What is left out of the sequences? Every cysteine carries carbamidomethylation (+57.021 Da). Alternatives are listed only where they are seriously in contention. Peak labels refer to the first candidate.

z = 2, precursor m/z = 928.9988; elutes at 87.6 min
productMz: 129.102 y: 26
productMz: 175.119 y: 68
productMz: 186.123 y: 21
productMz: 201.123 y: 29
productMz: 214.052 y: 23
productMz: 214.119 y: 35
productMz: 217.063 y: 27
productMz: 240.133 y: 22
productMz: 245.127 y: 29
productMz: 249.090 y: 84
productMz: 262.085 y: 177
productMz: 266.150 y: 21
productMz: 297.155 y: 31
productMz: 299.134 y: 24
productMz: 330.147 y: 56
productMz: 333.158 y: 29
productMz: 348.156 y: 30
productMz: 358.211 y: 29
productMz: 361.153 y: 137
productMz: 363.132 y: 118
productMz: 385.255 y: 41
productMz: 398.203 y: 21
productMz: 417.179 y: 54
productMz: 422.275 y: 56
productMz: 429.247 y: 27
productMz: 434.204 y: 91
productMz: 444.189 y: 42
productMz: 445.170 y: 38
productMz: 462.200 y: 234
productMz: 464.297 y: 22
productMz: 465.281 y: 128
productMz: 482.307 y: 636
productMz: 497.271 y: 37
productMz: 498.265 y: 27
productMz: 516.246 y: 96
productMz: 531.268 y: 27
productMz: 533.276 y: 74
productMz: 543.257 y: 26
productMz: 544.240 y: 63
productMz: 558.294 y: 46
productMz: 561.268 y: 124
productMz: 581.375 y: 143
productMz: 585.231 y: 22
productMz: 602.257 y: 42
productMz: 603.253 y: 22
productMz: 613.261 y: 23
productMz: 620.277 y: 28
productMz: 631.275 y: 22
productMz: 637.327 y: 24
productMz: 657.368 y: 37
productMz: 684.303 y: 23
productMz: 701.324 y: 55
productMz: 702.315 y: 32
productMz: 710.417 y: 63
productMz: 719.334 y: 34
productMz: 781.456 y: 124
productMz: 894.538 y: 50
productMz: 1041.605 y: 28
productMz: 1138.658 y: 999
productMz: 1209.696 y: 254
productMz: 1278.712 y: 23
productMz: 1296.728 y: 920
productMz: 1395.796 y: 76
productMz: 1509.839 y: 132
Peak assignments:
y1 +R: 175.119
y3 +PL: 385.255
y4 +P: 482.307
y5 +V: 581.375
y6 +E: 710.417
y7 +A: 781.456
y8 +L: 894.538
y9 +F: 1041.605
y10 +P: 1138.658
y11 +A: 1209.696
y12 +S: 1296.728
y13 +V: 1395.796
y14 +N: 1509.839
b2 +VT: 201.123
b3 +M[Oxidation]: 348.156
b4 +N: 462.200
b5 +V: 561.268
b7 +SA: 719.334
y4-18: 464.297
y4-17: 465.281
y12-18: 1278.712
b3-18: 330.147
b4-64: 398.203
b4-18: 444.189
b4-17: 445.170
b5-64: 497.271
b5-18: 543.257
b5-17: 544.240
b6-17: 631.275
b7-18: 701.324
b7-17: 702.315
a4: 434.204
a5: 533.276
internal-NV-28: 186.123
internal-NV: 214.119
internal-PF: 245.127
internal-TM[Oxidation]: 249.090
internal-M[Oxidation]N: 262.085
internal-PFL: 358.211
internal-M[Oxidation]NV: 361.153
internal-TM[Oxidation]N: 363.132
internal-APFL: 429.247
internal-PFLAE: 558.294
Potential peptides:
1) VTM[Oxidation]NVSAPFLAEVPPLR (99%)
Mods: oxidation on M3
Chemical formula: C84H137N21O24S
Calculated monoisotopic mass: 1855.9866 Da
Error: -1.9 ppm
Matched intensity: 89%
Protein: Adenosine kinase (PANT1444_LOCUS18056, A0A7S0HYE6)
Residues: 171-187
Order not fixed by the main ion series: V1-T2, P15-L16

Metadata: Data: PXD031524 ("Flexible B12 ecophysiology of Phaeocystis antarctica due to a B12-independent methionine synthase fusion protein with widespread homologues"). In terms of species, the sample is from Phaeocystis antarctica. Enzyme: trypsin. Which instrument? Q Exactive.